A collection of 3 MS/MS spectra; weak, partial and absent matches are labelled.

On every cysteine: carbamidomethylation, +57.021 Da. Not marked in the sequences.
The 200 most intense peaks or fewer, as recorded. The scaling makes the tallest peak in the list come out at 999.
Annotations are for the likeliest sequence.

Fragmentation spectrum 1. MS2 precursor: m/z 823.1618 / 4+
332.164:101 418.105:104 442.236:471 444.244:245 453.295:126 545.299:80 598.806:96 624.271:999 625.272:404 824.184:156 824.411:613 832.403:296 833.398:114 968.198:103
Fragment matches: 444.244 = y4, 545.299 = y5, 332.164 = b3, 832.403 = b8
Hits: {"TVMITGDNPLTAAAIAAEAGVDDFLSEATPEAK": 0.60}
Precursor neutral mass: 3288.618 Da

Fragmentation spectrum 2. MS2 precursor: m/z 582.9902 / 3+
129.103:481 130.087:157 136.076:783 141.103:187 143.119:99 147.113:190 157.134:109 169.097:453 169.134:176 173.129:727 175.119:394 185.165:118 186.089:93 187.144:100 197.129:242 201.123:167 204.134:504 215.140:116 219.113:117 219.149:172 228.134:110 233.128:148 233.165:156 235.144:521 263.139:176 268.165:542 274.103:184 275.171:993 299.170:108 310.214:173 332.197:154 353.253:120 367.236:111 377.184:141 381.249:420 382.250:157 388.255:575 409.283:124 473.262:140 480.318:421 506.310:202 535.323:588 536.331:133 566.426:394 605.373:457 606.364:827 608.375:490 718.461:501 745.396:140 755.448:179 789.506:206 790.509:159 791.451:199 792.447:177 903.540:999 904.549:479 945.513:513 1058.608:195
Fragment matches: 147.113 = y1, 204.134 = y2, 275.171 = y3, 388.255 = y4, 535.323 = y5, 606.364 = y6, 169.097 = b2, 268.165 = b3, 381.249 = b4, 480.318 = b5, 608.375 = b6, 755.448 = b7, 129.103 = y1-H2O, 130.087 = y1-NH3, 141.103 = a2, 353.253 = a4, 169.134 = internal PV-CO, 186.089 = internal GGA, 197.129 = internal PV, 219.113 = internal AF, 228.134 = internal VQ, 310.214 = internal PVI, 332.197 = internal AFI, 409.283 = internal PVIV, 382.250 = b4 13C, 536.331 = y5 13C
Hits: {"APVIVQFSNGGAAFIAGK": 0.99}
Calculated mass: 1745.9465 Da
Precursor mass error: +1.3 ppm
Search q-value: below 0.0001
Precursor neutral mass: 1745.949 Da

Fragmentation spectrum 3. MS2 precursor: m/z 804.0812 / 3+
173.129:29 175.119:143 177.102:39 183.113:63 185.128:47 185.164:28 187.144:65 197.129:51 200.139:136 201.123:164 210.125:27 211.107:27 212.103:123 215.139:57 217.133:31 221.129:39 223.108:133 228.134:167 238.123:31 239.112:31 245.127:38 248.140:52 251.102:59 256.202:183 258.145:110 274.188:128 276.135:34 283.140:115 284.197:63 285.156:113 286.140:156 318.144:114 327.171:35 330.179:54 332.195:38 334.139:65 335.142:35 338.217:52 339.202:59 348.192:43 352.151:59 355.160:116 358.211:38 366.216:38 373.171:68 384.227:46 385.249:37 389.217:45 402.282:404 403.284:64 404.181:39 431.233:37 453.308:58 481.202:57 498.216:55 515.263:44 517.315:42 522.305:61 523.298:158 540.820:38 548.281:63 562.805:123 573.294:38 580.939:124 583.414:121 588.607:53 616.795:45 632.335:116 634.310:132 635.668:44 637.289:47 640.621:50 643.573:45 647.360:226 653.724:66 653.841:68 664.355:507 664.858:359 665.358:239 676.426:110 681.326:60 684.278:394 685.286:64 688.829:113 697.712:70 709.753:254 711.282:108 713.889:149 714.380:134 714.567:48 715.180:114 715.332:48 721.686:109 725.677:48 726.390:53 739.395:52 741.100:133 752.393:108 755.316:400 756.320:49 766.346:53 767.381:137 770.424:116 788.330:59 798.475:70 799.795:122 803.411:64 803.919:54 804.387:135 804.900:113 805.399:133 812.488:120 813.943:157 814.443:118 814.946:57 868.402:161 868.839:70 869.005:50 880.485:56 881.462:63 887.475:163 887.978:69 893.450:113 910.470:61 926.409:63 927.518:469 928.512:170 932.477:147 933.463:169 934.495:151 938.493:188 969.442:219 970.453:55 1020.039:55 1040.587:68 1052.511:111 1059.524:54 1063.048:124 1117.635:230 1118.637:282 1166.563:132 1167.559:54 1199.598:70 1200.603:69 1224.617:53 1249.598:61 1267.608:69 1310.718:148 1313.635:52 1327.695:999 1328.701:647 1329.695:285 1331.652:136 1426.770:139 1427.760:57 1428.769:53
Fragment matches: 402.282 = y3, 517.315 = y4, 632.335 = y5, 932.477 = y8, 1327.695 = y12, 664.355 = y12 2+, 1426.770 = y13, 713.889 = y13 2+, 770.424 = y14 2+, 813.943 = y15 2+, 887.475 = y16 2+, 1063.048 = y19 2+, 286.140 = b3, 373.171 = b4, 637.289 = b6, 355.160 = b4-H2O, 766.346 = b7-H2O, 258.145 = a3, 283.140 = internal PNA, 330.179 = internal FSI-H2O, 334.139 = internal SYT-H2O, 348.192 = internal FSI, 352.151 = internal SYT, 403.284 = y3 13C, 664.858 = y12 2+ 13C, 665.358 = y12 2+ 13C2, 814.443 = y15 2+ 13C, 814.946 = y15 2+ 13C2, 887.978 = y16 2+ 13C, 1328.701 = y12 13C, 1329.695 = y12 13C2
Hits: {"DGISYTFSIVPNALGKDDDVRK": 0.90}
Calculated mass: 2409.2176 Da
Precursor mass error: +1.7 ppm
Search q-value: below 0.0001
Precursor neutral mass: 2409.222 Da

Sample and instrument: Protease for the digest: trypsin. The mass spectrometer used was Q Exactive HF, with HCD as the fragmentation method.